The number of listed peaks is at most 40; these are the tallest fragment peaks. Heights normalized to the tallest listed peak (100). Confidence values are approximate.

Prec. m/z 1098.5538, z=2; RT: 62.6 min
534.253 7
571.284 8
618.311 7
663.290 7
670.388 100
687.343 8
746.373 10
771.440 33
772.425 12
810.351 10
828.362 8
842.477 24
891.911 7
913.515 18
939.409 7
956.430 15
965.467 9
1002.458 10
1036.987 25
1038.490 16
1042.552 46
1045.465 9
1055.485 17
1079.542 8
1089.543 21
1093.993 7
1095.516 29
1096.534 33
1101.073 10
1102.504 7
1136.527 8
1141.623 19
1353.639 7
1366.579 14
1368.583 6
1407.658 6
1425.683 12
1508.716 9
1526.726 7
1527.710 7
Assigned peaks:
  670.39 y6
  771.44 y7 +T
  842.48 y8 +A
  913.52 y9 +A
  1042.55 y10 +E
  1141.62 y11 +V
  828.36 b7
  956.43 b8 +Q
  1055.49 b9 +V
  1425.68 b13
  1526.73 b14 +T
  810.35 b7-H2O
  939.41 b8-NH3
  1407.66 b13-H2O
  1508.72 b14-H2O
  1089.54 parent-H2O 2+
Putative peptide: EPETLEEQVVEAATPVDAIR, 90%
PTMs: none
Formula: C94H154N24O36
Explained intensity: 56%
Measured neutral mass: 2195.093 Da
Order not shown by the fragments: E1-E7, P15-R20

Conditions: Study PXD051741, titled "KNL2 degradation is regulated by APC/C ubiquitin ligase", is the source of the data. Derived from Arabidopsis thaliana. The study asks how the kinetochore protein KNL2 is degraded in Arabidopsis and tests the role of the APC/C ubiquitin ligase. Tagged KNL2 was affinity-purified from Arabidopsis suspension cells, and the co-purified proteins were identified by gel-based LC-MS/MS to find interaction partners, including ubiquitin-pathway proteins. Sample conditions: extract: IgG bead affinity purification, in-gel tryptic digest. The proteins underwent trypsin digestion. Spectra from maXis.